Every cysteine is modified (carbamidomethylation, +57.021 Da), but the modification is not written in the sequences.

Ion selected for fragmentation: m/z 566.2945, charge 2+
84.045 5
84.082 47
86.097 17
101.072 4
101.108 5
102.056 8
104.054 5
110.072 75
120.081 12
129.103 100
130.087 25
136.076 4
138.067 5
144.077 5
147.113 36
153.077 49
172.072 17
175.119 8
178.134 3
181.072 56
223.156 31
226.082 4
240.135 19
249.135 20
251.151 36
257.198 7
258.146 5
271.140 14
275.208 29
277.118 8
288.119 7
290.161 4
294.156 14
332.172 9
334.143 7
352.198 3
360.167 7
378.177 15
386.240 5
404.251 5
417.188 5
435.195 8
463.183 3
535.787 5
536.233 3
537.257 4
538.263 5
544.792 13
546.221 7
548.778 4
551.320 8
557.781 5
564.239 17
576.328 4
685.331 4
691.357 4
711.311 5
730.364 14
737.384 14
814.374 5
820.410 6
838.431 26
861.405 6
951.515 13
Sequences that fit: {"[+43.0058]-HLTGEFEKK": 0.99}
PTMs: carbamylation on the N-terminus
Chemical formula: C50H78N14O16
Theoretical neutral mass: 1130.5720 Da
From protein: GTP-binding nuclear protein Ran (RAN, P62826)
Organism: Homo sapiens
Order not fixed by the main ion series: G4-E5
Labelled peaks:
147.11: y1
275.21: y2
404.25: y3
551.32: y4
737.38: y6
838.43: y7
951.52: y8
181.07: b1
294.16: b2
129.10: y1-H2O
130.09: y1-NH3
257.20: y2-H2O
386.24: y3-H2O
332.17: y5-NH3^2
153.08: a1
557.78: prec-NH3^2
240.14: internal EK-H2O
258.15: internal EK
277.12: internal EF
288.12: internal TGE
463.18: internal GEFE
84.05: immonium E-H2O
84.08: immonium K-NH3
86.10: immonium L/I
101.11: immonium K
102.06: immonium E
110.07: immonium H
120.08: immonium F

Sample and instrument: Species sampled: Homo sapiens. Conditions of this sample: material: lung tissue; clinical group: adjacent non-tumor lung; method: label-free LC-MS/MS, Q Exactive, basic reversed-phase fractionation; fraction: bRPLC fraction 02. For digestion, trypsin was used. Peptides were fragmented with HCD.